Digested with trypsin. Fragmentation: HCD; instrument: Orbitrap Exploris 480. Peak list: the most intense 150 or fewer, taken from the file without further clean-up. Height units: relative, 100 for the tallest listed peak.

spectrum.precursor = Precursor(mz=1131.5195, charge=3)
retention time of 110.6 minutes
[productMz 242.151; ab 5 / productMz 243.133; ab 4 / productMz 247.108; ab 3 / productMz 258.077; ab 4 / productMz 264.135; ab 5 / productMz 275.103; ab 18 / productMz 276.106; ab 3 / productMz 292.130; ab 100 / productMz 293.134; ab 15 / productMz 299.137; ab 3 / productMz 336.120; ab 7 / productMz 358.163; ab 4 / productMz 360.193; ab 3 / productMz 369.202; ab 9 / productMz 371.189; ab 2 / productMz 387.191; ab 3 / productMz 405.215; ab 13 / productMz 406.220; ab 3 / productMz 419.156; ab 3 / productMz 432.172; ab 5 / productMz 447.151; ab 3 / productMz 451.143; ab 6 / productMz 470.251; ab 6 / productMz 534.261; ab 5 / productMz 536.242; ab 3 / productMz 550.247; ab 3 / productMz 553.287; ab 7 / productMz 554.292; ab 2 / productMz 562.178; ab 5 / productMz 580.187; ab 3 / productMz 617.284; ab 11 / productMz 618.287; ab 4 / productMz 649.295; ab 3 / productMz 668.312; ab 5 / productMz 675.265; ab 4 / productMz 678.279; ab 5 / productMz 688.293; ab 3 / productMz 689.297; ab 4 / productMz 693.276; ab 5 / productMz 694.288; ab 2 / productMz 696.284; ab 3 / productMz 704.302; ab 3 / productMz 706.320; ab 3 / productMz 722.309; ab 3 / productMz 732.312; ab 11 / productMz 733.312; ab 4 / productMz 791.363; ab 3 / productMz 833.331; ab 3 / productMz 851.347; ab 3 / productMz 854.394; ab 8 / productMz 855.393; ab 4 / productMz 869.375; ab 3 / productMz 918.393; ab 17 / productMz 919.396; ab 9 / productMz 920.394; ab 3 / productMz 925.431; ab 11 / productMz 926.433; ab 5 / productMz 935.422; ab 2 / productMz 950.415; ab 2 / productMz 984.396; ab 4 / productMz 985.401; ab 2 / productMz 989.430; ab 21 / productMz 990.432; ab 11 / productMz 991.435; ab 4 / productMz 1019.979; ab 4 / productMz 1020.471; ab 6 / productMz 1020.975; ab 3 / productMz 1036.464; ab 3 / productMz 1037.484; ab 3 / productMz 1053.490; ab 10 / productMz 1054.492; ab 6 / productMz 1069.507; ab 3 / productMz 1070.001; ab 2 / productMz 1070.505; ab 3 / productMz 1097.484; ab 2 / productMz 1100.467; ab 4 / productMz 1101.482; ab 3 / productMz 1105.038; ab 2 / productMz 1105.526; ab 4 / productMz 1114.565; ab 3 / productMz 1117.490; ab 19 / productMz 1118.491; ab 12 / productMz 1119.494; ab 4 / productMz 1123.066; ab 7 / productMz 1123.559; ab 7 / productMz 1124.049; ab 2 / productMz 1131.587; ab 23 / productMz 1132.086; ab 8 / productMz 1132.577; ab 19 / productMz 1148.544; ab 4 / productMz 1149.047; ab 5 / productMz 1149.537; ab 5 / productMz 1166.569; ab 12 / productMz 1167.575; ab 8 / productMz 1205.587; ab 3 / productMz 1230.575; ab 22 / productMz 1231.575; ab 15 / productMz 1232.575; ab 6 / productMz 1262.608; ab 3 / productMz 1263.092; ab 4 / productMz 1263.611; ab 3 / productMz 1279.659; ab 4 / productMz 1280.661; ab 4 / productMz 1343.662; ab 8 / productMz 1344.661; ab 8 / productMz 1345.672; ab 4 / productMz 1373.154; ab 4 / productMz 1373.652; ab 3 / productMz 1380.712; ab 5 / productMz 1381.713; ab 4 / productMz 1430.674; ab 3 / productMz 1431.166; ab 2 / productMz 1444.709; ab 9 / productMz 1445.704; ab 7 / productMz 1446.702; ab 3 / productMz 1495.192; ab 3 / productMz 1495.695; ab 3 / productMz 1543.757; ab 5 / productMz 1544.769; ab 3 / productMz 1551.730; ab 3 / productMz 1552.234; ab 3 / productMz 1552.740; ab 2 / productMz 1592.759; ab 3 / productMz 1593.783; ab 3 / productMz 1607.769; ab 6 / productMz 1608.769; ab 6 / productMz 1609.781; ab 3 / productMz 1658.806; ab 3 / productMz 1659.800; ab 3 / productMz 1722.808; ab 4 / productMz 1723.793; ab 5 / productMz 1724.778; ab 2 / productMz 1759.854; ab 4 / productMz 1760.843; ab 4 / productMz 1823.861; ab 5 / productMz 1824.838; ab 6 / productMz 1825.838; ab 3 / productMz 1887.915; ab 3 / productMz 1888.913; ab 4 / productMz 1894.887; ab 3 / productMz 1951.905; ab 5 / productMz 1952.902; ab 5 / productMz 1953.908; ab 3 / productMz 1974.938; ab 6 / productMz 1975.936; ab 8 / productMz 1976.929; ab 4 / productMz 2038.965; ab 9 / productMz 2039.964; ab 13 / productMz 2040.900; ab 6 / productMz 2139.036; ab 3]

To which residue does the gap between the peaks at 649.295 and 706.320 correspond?
Gap: 57.025 | Match: glycine (G) | Residue mass: 57.021

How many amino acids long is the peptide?
30 residues.

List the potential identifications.
YQIEDGYDLSAVSGATDYTILQAWDM(+15.99)THGR
Match probability: 99%
Runners-up: none

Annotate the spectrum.
292.130 is b2; 1230.575 is y10; 989.430 is y8; 1117.490 is y9; 275.103 is b2-NH3; 918.393 is y7; 1231.575 is y10 isotope; 293.134 is b2 isotope; 2039.964 is y18 isotope; 405.215 is b3; 1118.491 is y9 isotope; 617.284 is y5; 732.312 is y6; 990.432 is y8 isotope; 925.431 is y8-CH4SO; 1053.490 is y9-CH4SO; 2038.965 is y18; 369.202 is y3; 919.396 is y7 isotope; 1444.709 is y12; 1975.936 is y18-CH4SO isotope; 1344.661 is y11 isotope; 1343.662 is y11; 854.394 is y7-CH4SO; 1445.704 is y12 isotope; 553.287 is y5-CH4SO; 336.120 is internal DGY; 1974.938 is y18-CH4SO; 1054.492 is y9-CH4SO isotope; 1020.471 is y18++ isotope; 1607.769 is y13; 1232.575 is y10 2nd isotope; 470.251 is y4; 1608.769 is y13 isotope; 926.433 is y8-CH4SO isotope; 1380.712 is y12-CH4SO; 1823.861 is y15; 1952.902 is y17 isotope; 264.135 is a2; 668.312 is y6-CH4SO; 534.261 is b4; 242.151 is internal QI; 1149.047 is y21++ isotope; 1951.905 is y17; 1279.659 is y11-CH4SO; 1722.808 is y14; 1976.929 is y18-CH4SO 2nd isotope; 1119.494 is y9 2nd isotope; 1345.672 is y11 2nd isotope; 1381.713 is y12-CH4SO isotope; 984.396 is b8; 1100.467 is y9-NH3; 855.393 is y7-CH4SO isotope; 243.133 is internal IE; 1888.913 is y17-CH4SO isotope; 618.287 is y5 isotope; 1148.544 is y21++; 1760.843 is y15-CH4SO isotope; 991.435 is y8 2nd isotope; 1759.854 is y15-CH4SO; 358.163 is internal IED; 1019.979 is y18++; 733.312 is y6 isotope; 1280.661 is y11-CH4SO isotope; 649.295 is b5; 550.247 is y9-H2O++; 1609.781 is y13 2nd isotope; 1887.915 is y17-CH4SO; 1551.730 is b15-H2O; 1069.507 is y19++; 406.220 is b3 isotope; 920.394 is y7 2nd isotope; 1020.975 is y18++ 2nd isotope; 1658.806 is y14-CH4SO; 1446.702 is y12 2nd isotope; 1262.608 is y23++; 706.320 is b6; 1953.908 is y17 2nd isotope; 688.293 is b6-H2O; 387.191 is internal DLSA; 869.375 is b7; 1659.800 is y14-CH4SO isotope; 1894.887 is y16; 276.106 is b2-NH3 isotope; 1070.505 is y19++ 2nd isotope; 1070.001 is y19++ isotope; 1097.484 is b9; 1105.038 is y20++; 985.401 is b8 isotope; 1552.740 is b15-H2O isotope; 554.292 is y5-CH4SO isotope

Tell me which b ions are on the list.
b2, b3, b4, b5, b6, b7, b8 and b9.

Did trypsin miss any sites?
None present.

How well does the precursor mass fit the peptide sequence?
m/z (calc) = 1131.5174; error = +1.9 ppm.